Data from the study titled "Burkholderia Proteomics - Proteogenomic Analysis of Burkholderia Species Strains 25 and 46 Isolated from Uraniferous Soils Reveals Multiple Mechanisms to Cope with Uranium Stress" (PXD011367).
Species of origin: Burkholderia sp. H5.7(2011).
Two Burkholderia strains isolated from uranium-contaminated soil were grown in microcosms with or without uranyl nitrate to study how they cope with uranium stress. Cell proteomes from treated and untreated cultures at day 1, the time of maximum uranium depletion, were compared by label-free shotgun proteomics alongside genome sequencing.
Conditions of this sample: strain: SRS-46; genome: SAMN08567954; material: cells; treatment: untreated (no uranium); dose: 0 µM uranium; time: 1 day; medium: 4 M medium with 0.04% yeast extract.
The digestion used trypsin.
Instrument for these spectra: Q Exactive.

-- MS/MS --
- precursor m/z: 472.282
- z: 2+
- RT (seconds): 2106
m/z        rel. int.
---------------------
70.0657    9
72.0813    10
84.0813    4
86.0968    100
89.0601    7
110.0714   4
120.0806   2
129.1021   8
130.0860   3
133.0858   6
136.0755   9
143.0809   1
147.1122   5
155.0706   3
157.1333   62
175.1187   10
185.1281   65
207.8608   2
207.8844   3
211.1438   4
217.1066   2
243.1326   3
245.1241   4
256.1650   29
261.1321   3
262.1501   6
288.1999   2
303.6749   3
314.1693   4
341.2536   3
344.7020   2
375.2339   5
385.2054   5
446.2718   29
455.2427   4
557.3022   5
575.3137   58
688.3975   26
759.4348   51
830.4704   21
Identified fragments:
  175.1187 y(1) +R
  262.1501 y(2) +S
  375.2339 y(3) +L
  446.2718 y(4) +A
  575.3137 y(5) +E
  688.3975 y(6) +I
  344.7020 y(6)++
  759.4348 y(7) +A
  830.4704 y(8) +A
  185.1281 b(2) +LA
  256.1650 b(3) +A
  245.1241 y(2)-NH3
  557.3022 y(5)-H2O
  157.1333 a(2)
  143.0809 AA internal
  243.1326 IE internal
  314.1693 AIE internal
  385.2054 AAIE internal
  86.0968 imm. L/I
Matches: {"LAAIEALSR": "confident"}
Elemental formula: C41H74N12O13 | Monoisotopic mass: 942.5498 Da | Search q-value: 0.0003 | Measured neutral mass: 942.549 Da